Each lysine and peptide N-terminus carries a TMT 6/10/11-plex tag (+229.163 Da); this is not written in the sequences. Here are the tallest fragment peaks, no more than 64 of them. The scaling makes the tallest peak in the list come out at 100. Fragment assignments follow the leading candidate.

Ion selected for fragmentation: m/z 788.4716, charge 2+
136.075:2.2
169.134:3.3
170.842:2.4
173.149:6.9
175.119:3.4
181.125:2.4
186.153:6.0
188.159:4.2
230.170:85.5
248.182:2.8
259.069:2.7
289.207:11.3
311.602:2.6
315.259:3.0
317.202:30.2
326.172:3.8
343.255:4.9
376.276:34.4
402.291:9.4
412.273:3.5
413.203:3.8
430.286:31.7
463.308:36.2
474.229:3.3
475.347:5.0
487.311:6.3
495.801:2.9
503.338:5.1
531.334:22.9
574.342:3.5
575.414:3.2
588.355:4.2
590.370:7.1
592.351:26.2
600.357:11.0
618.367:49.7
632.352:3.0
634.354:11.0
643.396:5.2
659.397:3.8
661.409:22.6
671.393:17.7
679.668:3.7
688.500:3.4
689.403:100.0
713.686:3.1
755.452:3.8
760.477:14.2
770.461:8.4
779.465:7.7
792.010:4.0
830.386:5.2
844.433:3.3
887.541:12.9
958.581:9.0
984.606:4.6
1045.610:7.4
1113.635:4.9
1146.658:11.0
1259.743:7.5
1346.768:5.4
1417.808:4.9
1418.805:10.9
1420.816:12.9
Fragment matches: 376.276 y(1) +K, 463.308 y(2) +S, 592.351 y(3) +E, 887.541 y(6) +VPV, 958.581 y(7) +A, 1045.610 y(8) +S, 1146.658 y(9) +T, 1259.743 y(10) +L, 317.202 b(1) +S, 430.286 b(2) +L, 531.334 b(3) +T, 618.367 b(4) +S, 689.403 b(5) +A, 1113.635 b(9), 574.342 y(3)-H2O, 412.273 b(2)-H2O, 600.357 b(4)-H2O, 671.393 b(5)-H2O, 770.461 b(6)-H2O, 289.207 a(1), 402.291 a(2), 503.338 a(3), 590.370 a(4), 661.409 a(5), 779.465 parent-H2O^2, 326.172 PVE internal, 413.203 PVES internal, 230.170 tag ion
Candidate: SLTSAVPVESK
Confidence: very high, 99%
PTMs: only the fixed ones
Chemical formula: C64[13C]8H124N14[15N]2O22
Calculated monoisotopic mass: 1574.9285 Da
Precursor error: +0.1 ppm
Explained intensity: 77%
Backbone bonds with an ion: 8 of 10
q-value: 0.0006
Protein's organism: Canis lupus
Order taken from the database: V6-V8

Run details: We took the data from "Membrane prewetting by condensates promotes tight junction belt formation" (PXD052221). Species of origin: Canis lupus familiaris. Sample conditions: strain: MDCK-II. For digestion, trypsin was used. Instrument used: Orbitrap Fusion Lumos.